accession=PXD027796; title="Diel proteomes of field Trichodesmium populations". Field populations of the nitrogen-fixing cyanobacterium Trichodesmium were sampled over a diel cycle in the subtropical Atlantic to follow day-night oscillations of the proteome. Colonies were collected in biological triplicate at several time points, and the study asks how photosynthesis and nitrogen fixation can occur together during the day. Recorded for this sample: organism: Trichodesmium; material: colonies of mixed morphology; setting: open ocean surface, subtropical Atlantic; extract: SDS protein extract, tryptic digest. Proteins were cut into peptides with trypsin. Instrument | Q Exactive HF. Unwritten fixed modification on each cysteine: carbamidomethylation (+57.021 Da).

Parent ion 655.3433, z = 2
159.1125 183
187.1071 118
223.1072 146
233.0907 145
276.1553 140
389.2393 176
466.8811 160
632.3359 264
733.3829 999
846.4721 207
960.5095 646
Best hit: VSYNLTGWLEK [toss-up]; VSYNITGWLEK [toss-up]
Mass alone cannot separate the I and L versions.
Ion assignments, assuming the first:
159.1125,a2
187.1071,b2
276.1553,y2
389.2393,y3
632.3359,y5
733.3829,y6
846.4721,y7
960.5095,y8